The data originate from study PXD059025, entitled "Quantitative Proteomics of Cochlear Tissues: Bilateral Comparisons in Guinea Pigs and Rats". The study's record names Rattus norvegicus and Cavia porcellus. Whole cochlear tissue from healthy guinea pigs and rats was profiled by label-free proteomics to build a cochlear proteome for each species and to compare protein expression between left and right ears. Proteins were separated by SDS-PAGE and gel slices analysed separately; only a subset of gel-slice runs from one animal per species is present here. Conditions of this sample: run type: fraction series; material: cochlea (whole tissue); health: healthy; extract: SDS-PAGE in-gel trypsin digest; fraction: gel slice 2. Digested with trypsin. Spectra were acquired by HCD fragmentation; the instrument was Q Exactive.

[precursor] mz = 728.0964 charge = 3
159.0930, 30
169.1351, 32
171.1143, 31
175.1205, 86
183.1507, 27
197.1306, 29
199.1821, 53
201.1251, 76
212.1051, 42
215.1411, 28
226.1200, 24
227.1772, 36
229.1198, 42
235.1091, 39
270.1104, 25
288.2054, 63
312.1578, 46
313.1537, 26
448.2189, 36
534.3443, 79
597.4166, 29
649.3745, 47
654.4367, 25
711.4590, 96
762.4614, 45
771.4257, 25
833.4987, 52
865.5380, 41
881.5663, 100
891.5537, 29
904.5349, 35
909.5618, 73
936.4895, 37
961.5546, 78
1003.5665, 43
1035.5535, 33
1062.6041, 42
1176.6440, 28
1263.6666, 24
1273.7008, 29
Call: RLTLLGGPTPNTGAALDFVLR
Match probability: 99%
Modified residues: none | Molecular formula: C98H164N28O28 | Precursor mass error: +18.5 ppm | Observed mass: 2181.267 Da | Stretches of unproven order: R1-L5, P8-T9, F18-V19
Peak identities:
- 175.1205: y1
- 288.2054: y2
- 534.3443: y4
- 649.3745: y5
- 762.4614: y6
- 833.4987: y7
- 904.5349: y8
- 961.5546: y9
- 1062.6041: y10
- 1176.6440: y11
- 1273.7008: y12
- 597.4166: b5
- 654.4367: b6
- 711.4590: b7
- 909.5618: b9
- 891.5537: b9-18
- 881.5663: a9
- 171.1143: internal-LG
- 197.1306: internal-LT-18
- 199.1821: internal-LL-28
- 201.1251: internal-LD-28
- 212.1051: internal-PN
- 215.1411: internal-LT
- 227.1772: internal-LL
- 229.1198: internal-LD
- 313.1537: internal-TPN